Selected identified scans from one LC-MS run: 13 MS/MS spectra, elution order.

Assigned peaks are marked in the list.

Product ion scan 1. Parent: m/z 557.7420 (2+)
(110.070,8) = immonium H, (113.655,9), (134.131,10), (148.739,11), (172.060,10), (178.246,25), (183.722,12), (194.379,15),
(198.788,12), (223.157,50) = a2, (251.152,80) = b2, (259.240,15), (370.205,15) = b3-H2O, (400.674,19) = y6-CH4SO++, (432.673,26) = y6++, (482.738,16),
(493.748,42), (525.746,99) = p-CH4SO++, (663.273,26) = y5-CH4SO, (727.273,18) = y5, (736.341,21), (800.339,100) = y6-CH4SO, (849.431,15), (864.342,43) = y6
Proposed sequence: HLHM[+15.9949]EM[+15.9949]ER
Confidence: fairly confident, 90%
Other possibilities: none found
Chemical formula: C44H71N15O15S2
Mass error: -0.1 ppm
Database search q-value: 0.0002

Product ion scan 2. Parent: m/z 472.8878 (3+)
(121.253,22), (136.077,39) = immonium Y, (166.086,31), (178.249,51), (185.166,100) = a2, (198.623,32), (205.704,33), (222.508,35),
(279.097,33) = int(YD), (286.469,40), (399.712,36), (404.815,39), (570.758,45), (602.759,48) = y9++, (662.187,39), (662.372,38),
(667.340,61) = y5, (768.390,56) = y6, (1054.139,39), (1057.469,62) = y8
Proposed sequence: LVM[+15.9949]C[+57.0215]ETYDNKK
Confidence: fairly confident, 90%
Other possibilities: none found
Chemical formula: C59H97N15O21S2
Mass error: -0.6 ppm
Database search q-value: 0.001

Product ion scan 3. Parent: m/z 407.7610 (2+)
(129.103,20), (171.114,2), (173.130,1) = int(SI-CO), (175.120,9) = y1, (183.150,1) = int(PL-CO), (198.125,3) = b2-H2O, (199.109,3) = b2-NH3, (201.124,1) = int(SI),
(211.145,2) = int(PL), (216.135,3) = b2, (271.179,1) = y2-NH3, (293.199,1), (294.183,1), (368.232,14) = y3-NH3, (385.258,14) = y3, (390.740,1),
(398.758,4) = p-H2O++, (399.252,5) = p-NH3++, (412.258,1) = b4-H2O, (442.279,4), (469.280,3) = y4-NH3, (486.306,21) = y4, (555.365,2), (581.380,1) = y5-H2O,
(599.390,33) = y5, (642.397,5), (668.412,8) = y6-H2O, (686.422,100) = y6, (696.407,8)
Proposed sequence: KSITPLR
Confidence: confident, 99%
Other possibilities: none found
Chemical formula: C36H67N11O10
Mass error: +0.3 ppm
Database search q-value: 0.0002

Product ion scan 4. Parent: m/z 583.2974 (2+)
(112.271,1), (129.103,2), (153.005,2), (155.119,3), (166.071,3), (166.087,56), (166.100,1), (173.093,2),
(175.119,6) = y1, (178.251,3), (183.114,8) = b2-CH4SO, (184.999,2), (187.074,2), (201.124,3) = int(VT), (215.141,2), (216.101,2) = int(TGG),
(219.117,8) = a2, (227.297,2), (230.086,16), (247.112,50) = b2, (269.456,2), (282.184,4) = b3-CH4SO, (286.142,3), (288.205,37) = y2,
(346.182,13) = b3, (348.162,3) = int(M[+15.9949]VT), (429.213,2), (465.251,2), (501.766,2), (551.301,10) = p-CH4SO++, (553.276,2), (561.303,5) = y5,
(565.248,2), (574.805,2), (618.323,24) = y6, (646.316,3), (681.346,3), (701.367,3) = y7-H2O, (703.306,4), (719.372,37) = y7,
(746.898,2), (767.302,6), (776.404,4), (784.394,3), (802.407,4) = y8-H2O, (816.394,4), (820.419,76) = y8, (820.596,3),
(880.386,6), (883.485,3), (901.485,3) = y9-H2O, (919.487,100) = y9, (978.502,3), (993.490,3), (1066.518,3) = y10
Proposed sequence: VM[+15.9949]VTTGGTDLR
Confidence: confident, 99%
Other possibilities: none found
Chemical formula: C47H84N14O18S
Mass error: -0.5 ppm
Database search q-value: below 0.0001

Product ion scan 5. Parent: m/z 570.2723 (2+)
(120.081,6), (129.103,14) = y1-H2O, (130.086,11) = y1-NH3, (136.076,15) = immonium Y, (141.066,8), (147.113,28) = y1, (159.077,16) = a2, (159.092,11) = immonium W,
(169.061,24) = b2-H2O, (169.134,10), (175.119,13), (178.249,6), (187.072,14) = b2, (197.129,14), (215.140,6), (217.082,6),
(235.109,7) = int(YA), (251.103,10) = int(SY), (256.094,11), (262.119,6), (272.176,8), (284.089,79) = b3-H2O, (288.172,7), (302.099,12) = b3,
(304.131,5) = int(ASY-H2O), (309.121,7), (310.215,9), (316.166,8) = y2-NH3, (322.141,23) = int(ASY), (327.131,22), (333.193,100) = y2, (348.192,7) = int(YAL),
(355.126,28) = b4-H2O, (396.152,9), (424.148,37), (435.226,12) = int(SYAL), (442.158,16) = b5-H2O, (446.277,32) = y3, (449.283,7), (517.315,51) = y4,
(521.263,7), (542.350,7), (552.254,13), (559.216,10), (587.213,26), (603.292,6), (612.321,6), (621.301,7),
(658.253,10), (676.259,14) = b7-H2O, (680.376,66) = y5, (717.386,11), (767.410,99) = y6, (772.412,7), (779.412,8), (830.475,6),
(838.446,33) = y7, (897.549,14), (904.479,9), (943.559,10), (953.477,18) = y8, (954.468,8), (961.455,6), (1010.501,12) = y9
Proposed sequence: EGDASYALWK
Confidence: confident, 99%
Other possibilities: none found
Chemical formula: C52H74N12O17
Mass error: +0.5 ppm
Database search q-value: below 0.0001

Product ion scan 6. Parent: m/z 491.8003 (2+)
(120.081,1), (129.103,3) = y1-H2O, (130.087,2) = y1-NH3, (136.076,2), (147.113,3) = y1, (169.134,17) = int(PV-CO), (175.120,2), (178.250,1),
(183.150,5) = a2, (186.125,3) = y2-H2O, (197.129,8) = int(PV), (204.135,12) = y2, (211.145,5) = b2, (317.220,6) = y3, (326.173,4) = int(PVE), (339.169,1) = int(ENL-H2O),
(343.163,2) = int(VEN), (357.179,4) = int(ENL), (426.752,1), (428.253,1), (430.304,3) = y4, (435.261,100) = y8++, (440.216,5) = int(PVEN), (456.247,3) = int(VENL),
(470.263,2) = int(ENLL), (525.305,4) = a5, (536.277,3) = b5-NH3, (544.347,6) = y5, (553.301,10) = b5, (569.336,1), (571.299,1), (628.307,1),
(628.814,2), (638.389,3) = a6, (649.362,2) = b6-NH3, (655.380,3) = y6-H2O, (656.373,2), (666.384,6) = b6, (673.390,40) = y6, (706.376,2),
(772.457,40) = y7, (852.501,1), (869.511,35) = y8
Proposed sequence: IPVENLLGK
Confidence: confident, 99%
Other possibilities: none found
Chemical formula: C45H79N11O13
Mass error: +0.2 ppm
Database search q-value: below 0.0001

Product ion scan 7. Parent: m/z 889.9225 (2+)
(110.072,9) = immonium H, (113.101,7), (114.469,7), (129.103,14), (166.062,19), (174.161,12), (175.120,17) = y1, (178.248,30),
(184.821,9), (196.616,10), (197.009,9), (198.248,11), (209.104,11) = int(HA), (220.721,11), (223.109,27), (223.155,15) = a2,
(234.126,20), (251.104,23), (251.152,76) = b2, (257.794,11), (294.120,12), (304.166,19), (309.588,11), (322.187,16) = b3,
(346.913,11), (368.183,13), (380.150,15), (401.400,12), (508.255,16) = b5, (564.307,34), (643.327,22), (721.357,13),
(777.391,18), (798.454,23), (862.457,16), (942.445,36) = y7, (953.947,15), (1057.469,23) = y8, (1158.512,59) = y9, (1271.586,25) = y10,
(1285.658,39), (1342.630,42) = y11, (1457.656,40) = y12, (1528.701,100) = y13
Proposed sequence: LHADAITDFNEEFTR
Confidence: confident, 99%
Other possibilities: none found
Chemical formula: C78H115N21O27
Mass error: +1.9 ppm
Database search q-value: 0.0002

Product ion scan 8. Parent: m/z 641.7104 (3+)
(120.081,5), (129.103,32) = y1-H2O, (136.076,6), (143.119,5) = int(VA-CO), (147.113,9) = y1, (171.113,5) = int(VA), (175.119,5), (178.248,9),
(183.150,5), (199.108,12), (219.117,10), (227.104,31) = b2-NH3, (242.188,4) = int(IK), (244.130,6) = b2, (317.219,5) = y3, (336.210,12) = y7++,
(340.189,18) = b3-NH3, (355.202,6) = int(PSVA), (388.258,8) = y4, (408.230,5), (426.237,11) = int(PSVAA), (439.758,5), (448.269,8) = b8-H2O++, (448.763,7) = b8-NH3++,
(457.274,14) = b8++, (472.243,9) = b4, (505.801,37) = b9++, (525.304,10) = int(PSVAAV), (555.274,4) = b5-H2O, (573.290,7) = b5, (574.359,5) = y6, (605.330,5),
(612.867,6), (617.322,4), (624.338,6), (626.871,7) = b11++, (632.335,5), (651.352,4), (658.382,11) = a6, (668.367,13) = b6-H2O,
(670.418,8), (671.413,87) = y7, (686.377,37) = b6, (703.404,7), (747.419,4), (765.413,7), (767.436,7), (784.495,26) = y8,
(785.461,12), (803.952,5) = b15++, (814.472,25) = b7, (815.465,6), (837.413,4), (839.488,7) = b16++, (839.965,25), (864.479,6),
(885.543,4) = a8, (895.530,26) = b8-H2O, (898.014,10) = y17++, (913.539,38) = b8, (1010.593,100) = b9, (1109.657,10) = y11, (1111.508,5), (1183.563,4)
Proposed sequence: KDLDTIKVPELPSVAAVK
Confidence: confident, 99%
Other possibilities: none found
Chemical formula: C87H151N21O27
Mass error: +0.3 ppm
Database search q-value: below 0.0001

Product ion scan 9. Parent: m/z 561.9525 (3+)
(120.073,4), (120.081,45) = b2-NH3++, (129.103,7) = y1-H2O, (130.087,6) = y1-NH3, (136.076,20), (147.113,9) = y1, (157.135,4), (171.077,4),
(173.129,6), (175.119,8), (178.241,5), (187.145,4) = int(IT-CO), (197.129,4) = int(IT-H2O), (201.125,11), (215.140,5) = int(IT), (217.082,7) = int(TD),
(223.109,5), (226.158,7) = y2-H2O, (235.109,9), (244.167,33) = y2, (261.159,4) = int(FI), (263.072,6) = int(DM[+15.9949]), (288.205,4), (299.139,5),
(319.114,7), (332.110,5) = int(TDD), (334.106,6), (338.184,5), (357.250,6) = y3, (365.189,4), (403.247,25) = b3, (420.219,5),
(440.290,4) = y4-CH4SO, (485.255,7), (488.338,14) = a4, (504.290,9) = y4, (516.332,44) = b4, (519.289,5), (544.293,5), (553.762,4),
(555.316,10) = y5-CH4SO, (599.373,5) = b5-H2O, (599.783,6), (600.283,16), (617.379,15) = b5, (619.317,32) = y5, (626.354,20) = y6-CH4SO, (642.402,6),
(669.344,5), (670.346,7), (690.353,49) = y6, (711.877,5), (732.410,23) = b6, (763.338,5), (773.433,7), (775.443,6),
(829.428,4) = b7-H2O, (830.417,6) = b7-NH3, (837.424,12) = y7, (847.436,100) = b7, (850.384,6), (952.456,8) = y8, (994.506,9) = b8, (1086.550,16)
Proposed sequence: RVFITDDFADM[+15.9949]LPK
Confidence: confident, 99%
Other possibilities: none found
Chemical formula: C76H118N18O23S
Mass error: +1.1 ppm
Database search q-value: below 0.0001

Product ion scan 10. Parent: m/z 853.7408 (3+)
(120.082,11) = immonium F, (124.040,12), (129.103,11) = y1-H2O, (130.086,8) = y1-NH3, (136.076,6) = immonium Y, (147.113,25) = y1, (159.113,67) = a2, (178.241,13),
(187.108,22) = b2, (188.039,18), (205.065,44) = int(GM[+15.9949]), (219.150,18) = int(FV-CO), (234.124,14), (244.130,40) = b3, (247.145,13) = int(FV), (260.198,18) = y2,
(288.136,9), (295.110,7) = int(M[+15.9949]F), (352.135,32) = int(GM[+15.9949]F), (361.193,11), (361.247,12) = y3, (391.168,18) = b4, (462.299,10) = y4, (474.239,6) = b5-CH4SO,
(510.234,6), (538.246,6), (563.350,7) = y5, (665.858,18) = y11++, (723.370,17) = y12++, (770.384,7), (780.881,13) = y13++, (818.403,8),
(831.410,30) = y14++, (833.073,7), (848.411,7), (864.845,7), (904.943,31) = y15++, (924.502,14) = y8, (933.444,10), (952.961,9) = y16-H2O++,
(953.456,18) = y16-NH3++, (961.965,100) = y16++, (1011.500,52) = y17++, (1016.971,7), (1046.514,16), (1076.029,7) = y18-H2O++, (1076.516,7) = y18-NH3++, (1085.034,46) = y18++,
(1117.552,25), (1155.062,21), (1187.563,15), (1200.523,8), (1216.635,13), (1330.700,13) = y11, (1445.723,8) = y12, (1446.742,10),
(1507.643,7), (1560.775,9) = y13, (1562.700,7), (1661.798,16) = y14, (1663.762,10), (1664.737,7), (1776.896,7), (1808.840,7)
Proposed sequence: SVGM[+15.9949]FVNFTDDSYRPTYTTTLK
Confidence: confident, 99%
Other possibilities: none found
Chemical formula: C114H171N27O38S
Mass error: +0.3 ppm
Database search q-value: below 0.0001

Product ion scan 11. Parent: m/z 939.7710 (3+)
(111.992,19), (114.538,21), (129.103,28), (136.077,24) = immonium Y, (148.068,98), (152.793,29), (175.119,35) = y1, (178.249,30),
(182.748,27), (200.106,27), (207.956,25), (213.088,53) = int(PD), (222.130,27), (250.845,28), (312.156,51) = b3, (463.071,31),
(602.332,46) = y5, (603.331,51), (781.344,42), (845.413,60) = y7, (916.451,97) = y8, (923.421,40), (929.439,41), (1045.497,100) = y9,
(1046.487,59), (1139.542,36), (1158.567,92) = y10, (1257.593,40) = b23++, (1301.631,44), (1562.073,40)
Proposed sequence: VPDVGSSVEHYTEC[+57.0215]VIEAQDNIAER
Confidence: fairly confident, 90%
Other possibilities: none found
Chemical formula: C118H185N33O45S
Mass error: -0.4 ppm
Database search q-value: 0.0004

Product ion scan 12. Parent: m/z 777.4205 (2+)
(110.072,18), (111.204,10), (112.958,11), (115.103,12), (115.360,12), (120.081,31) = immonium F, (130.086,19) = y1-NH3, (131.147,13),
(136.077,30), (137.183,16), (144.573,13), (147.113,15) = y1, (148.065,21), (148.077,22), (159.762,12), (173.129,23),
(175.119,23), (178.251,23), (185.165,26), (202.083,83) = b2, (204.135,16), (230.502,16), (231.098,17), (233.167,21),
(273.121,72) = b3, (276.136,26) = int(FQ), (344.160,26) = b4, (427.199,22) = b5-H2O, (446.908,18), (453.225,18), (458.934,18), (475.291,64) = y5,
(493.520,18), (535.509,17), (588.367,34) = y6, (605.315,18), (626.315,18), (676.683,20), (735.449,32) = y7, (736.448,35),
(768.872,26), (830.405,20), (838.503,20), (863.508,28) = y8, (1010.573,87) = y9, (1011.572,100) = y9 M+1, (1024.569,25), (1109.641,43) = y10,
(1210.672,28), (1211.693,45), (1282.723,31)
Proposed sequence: NSAATVFQFIGTGIK
Confidence: confident, 99%
Other possibilities: none found
Chemical formula: C71H112N18O21
Mass error: +1.0 ppm
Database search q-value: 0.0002

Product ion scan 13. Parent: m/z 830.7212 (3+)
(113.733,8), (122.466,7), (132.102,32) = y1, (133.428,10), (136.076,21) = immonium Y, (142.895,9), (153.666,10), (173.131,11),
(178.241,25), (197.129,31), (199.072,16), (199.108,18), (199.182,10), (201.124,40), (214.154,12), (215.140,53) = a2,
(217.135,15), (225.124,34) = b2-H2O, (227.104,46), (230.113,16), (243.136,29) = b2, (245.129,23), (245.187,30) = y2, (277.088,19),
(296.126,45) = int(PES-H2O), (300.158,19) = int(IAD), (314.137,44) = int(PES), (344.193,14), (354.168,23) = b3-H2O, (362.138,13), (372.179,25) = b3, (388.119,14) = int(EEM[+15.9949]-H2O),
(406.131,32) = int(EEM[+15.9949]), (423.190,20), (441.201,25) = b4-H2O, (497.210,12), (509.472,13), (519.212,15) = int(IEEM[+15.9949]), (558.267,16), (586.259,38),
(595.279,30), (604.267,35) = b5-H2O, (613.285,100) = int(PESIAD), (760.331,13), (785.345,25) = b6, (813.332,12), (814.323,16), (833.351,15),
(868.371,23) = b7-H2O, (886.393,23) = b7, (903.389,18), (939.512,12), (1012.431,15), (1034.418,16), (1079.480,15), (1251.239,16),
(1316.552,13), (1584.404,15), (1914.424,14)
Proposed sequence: EIESYYTTQIEEM[+15.9949]PESIADLI
Confidence: fairly confident, 90%
Other possibilities: none found
Chemical formula: C109H168N22O42S
Mass error: +0.4 ppm
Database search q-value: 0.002

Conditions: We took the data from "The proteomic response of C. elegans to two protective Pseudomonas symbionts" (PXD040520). Taxonomy: Caenorhabditis elegans. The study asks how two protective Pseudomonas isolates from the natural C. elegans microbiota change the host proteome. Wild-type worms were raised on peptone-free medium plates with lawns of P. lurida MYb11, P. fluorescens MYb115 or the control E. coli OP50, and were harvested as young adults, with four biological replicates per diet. Experimental condition: material: whole body; genotype: wild type; treatment: Pseudomonas lurida MYb11; time: 12 h post L4 (young adult); medium: peptone-free medium plates. Digested with trypsin. The measurements used Orbitrap Fusion Lumos as the mass spectrometer and HCD for fragmentation.